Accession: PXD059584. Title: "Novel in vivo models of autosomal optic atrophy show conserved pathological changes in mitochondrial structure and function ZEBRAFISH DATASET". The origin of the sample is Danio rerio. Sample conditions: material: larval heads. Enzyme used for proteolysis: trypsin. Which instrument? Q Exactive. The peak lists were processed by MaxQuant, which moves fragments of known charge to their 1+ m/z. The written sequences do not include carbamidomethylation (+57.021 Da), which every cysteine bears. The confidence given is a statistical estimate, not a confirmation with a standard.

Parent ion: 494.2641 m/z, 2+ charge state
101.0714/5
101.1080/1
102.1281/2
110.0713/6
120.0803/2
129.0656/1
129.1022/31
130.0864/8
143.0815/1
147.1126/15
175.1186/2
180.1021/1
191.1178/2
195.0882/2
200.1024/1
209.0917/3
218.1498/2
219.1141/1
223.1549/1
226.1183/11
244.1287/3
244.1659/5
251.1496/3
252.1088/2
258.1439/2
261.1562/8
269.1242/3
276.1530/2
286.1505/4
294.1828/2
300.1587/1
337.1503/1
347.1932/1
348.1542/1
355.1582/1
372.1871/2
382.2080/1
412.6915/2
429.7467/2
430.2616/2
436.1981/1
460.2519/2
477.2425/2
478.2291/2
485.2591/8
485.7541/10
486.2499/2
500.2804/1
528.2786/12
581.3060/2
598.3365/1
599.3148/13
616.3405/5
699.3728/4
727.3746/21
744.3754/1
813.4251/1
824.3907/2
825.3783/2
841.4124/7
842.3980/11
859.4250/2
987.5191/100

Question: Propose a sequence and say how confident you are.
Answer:
#1 ERIEAQNK, 0.99

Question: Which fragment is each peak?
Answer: 147.1126 is y(1) +K; 261.1562 is y(2) +N; 460.2519 is y(4) +AQ; 429.7467 is y(7)²⁺ +RIE; 286.1505 is b(2) +ER; 528.2786 is b(4) +IE; 599.3148 is b(5) +A; 300.1587 is b(5)²⁺; 727.3746 is b(6) +Q; 841.4124 is b(7) +N; 129.1022 is y(1)-H2O; 130.0864 is y(1)-NH3; 244.1287 is y(2)-NH3; 372.1871 is y(3)-NH3; 269.1242 is b(2)-NH3; 382.2080 is b(3)-NH3; 581.3060 is b(5)-H2O; 824.3907 is b(7)-NH3; 500.2804 is a(4); 813.4251 is a(7); 485.2591 is prec-H2O²⁺; 485.7541 is prec-NH3²⁺; 987.5191 is prec; 101.0714 is imm. Q; 101.1080 is imm. K

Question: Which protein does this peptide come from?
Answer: Myosin heavy chain, fast skeletal muscle (myhz1.3, B8A569), residues 23 to 30; the same sequence is also encoded elsewhere (other genes: 3).

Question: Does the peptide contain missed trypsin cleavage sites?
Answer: 1, located after R2.

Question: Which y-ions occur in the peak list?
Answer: y1, y2, y4 and y7.

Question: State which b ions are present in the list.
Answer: b2, b4, b5, b6 and b7.